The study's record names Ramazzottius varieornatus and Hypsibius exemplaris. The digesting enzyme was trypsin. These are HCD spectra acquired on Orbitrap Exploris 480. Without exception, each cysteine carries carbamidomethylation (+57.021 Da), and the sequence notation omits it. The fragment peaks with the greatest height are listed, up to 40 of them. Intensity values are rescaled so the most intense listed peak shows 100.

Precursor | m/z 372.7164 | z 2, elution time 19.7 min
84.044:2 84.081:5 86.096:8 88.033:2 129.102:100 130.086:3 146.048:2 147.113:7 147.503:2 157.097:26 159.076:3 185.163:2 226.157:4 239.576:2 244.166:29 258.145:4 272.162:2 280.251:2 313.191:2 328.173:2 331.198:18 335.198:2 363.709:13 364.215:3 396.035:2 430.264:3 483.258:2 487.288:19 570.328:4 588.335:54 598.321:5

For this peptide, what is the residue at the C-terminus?
Lysine, written K.

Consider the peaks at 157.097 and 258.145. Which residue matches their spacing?
Gap: 101.048 | Match: threonine (T) | Residue mass: 101.048

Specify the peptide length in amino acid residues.
It has 8 residues.

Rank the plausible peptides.
1. GVTGVSPK [near certain, 99%]

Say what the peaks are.
147.113 -> y1 +K | 244.166 -> y2 +P | 331.198 -> y3 +S | 430.264 -> y4 +V | 487.288 -> y5 +G | 588.335 -> y6 +T | 157.097 -> b2 +GV | 258.145 -> b3 +T | 598.321 -> b7 | 130.086 -> y1-NH3 | 226.157 -> y2-H2O | 313.191 -> y3-H2O | 570.328 -> y6-H2O | 335.198 -> y7-H2O++ | 483.258 -> b6-H2O | 129.102 -> a2 | 363.709 -> prec-H2O++ | 159.076 -> internal TG | 84.081 -> immonium K-NH3

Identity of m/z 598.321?
m/z 598.321 is due to b7, that is, the first 7 residues (GVTGVSP), charge 1+.

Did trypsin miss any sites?
No.

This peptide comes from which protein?
Large ribosomal subunit protein uL30 (RvY_10818-1, A0A1D1VG27, Ramazzottius varieornatus), residues 127 to 134; it is shared, with other genes numbering 1.